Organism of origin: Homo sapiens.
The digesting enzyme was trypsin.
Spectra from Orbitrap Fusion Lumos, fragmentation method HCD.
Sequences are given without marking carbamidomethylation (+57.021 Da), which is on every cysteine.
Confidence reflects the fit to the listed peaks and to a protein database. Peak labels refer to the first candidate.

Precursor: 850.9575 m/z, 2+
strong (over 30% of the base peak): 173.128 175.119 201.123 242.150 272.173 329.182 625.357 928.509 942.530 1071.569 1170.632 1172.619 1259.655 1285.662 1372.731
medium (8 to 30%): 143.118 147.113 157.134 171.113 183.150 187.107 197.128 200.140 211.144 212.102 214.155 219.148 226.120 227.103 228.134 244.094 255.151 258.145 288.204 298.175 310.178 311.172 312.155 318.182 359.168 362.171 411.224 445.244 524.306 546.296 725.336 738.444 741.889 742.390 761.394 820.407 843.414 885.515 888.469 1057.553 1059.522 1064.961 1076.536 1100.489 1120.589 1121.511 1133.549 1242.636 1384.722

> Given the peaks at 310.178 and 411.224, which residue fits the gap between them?
The spacing of 101.046 matches threonine (T), whose residue mass is 101.048.

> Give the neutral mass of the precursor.
Multiplying (m/z − 1.00728) by 2 gives a neutral mass of 1699.900 Da.

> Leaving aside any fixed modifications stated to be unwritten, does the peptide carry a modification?
No.

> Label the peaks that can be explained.
147.113 y1
310.178 y2
411.224 y3
524.306 y4
625.357 y5
738.444 y6
885.515 y7
942.530 y8
1071.569 y9
1172.619 y10
1259.655 y11
1372.731 y12
201.123 b2
329.182 b3
1242.636 y11-NH3
741.889 y13-H2O++
742.390 y13-NH3++
311.172 b3-H2O
312.155 b3-NH3
1059.522 b10-NH3
173.128 a2
214.155 int. LQ-CO
242.150 int. LQ
318.182 int. GFI

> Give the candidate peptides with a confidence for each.
* SLQLSTEGFITLTYK | secure, 99%